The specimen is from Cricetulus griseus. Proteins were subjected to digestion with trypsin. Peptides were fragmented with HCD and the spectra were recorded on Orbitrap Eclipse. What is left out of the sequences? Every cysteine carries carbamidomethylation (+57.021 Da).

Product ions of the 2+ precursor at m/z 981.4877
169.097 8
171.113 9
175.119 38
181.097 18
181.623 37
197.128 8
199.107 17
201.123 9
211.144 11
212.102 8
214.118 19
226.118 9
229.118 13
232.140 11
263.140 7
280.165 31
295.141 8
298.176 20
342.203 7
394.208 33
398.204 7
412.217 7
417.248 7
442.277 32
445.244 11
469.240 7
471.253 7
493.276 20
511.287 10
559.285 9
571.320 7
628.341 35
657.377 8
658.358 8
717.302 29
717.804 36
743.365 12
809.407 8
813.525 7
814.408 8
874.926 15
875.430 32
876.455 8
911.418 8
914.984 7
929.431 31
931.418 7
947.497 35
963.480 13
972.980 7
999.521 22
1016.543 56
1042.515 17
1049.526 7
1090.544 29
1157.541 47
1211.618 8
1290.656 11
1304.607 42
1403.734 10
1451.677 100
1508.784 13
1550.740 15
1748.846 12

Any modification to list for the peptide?
Yes. To report: formylation on S10.

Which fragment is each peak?
LG internal 171.11; y1 175.12; PT-H2O internal 181.10; PT internal 199.11; TV internal 201.12; PL internal 211.14; NP internal 212.10; b2 214.12; DI internal 229.12; y2 232.14; PTV-H2O internal 280.17; FF internal 295.14; PTV internal 298.18; b4-H2O 394.21; b4 412.22; y4 442.28; PTVF internal 445.24; b5-H2O 493.28; b5 511.29; y5 571.32; y6 628.34; b6 658.36; y7 743.37; y8 814.41; y16++ 874.93; y9-H2O 911.42; y9 929.43; y10 1042.52; y11 1157.54; y12 1304.61; y13 1451.68; y14 1550.74; y16 1748.85

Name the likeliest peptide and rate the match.
VNPTVFFDIS[Formyl]ADGEPLGR [0.90]

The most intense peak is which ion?
m/z: 1451.677 | Ion: y13 | Description: the last 13 residues (FFDISADGEPLGR), charge 1+

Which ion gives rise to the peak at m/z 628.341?
The annotation at m/z 628.341 is y6, which stands for the last 6 residues (GEPLGR), charge 1+.